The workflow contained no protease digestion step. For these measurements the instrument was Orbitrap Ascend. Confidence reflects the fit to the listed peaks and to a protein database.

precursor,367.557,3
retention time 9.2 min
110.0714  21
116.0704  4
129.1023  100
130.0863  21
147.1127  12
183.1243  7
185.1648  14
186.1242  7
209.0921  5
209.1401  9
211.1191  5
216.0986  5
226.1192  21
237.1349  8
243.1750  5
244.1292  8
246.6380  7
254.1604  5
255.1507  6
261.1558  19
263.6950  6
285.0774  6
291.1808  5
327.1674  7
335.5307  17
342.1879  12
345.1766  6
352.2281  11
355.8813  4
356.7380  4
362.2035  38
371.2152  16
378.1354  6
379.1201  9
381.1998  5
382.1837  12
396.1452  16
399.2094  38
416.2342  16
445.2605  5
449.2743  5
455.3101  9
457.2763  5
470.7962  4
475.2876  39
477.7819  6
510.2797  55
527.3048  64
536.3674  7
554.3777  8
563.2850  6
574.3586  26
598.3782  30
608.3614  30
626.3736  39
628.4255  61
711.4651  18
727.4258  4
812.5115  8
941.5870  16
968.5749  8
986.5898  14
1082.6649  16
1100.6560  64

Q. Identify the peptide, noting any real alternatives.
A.
1. RANGKVITNK	0.99

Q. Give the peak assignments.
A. y(1) (147.1127), y(2) (261.1558), y(3) (362.2035), y(4) (475.2876), y(5) (574.3586), b(3) (342.1879), b(4) (399.2094), b(5) (527.3048), b(6) (626.3736), b(9)++ (477.7819), y(1)-H2O (129.1023), y(1)-NH3 (130.0863), y(2)-NH3 (244.1292), y(3)-NH3 (345.1766), y(4)-H2O (457.2763), b(2)-NH3 (211.1191), b(4)-H2O (381.1998), b(4)-NH3 (382.1837), b(5)-NH3 (510.2797), b(5)-H2O++ (255.1507), b(6)-H2O (608.3614), a(4) (371.2152), a(6) (598.3782), p (1100.6560), internal-GK (186.1242), internal-TN (216.0986)